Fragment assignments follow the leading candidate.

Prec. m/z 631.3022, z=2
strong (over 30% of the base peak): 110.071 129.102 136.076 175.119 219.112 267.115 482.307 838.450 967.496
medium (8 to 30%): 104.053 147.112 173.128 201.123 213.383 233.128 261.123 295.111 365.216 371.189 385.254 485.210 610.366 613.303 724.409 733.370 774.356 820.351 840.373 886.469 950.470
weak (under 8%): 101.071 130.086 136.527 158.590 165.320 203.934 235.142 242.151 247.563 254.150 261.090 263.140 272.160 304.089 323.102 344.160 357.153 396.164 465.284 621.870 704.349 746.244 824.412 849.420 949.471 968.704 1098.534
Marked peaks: y1 +R (175.119), y3 +PI (385.254), y4 +P (482.307), y5 +Q (610.366), y6 +N (724.409), y7 +N (838.450), y8 +E (967.496), y9 +M (1098.534), b2 +YM (295.111), y4-NH3 (465.284), y8-NH3 (950.470), a2 (267.115), ME internal (261.090), NNQ internal (357.153), Imm-Q (101.071), Imm-M (104.053), Imm-Y (136.076)
Putative IDs:
- YMENNQPPIR | almost certain, 99%
Mods: none; Formula: C54H84N16O17S; Calculated monoisotopic mass: 1260.5921 Da; Mass error: -1.8 ppm; Cleavages seen: 8 of 9; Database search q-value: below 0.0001

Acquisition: Material from Maribacter sp. MAR_2009_72 was analysed. Sample conditions: strain: MAR_2009_72 (DSM 29384); material: cells; medium: HaHa_100V with 0.3 g/L casamino acids; treatment: galactose; dose: 2 g/L; time: harvest at OD600 0.25. Digested with trypsin. The fragmentation method was HCD, and the measurements were made on Q Exactive HF.